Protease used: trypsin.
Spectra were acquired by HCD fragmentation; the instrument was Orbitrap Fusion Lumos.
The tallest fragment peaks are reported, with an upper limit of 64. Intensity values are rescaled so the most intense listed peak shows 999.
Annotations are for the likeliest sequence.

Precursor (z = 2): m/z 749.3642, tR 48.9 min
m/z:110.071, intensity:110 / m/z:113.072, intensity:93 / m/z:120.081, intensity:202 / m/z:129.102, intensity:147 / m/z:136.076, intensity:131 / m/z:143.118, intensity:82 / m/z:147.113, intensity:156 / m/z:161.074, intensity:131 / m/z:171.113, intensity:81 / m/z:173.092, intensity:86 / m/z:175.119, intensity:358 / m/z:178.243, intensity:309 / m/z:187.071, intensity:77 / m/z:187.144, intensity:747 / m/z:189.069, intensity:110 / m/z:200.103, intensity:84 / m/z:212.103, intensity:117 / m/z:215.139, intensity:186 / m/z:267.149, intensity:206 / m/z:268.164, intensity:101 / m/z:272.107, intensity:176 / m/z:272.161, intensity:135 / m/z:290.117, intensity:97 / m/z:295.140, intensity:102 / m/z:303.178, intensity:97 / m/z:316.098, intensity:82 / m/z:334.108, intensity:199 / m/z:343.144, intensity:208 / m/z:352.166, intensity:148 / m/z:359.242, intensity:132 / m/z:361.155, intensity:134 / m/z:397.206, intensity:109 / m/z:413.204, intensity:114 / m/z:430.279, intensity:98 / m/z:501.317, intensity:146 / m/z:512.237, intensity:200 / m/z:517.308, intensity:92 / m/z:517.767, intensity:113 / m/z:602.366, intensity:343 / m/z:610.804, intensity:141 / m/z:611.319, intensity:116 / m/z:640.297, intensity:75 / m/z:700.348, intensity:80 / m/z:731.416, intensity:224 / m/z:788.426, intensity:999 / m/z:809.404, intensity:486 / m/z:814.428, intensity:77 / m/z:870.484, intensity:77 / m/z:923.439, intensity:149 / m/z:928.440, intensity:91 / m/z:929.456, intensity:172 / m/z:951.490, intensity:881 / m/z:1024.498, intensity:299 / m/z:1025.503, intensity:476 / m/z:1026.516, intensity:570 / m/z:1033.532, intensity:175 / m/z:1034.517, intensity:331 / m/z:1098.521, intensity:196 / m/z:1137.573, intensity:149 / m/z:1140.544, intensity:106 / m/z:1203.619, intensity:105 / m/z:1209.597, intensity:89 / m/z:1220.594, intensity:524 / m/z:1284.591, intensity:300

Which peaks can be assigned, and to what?
129.10 (y(1)-H2O), 136.08 (Imm-Y), 147.11 (y(1)), 161.07 (a(2)), 189.07 (b(2)), 272.11 (b(3)-H2O), 290.12 (b(3)), 343.14 (b(4)-H2O), 361.16 (b(4)), 397.21 (y(3)), 512.24 (y(4)), 809.40 (y(7)), 923.44 (y(8)), 1024.50 (y(9)), 1137.57 (y(10))

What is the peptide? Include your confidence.
GMTAITNPTVN[Deamidated]SYK, almost certain

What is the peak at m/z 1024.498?
The ion y(9) accounts for m/z 1024.498: the last 9 residues (TNPTVNSYK), charge 1+.

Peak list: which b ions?
b2, b3 and b4.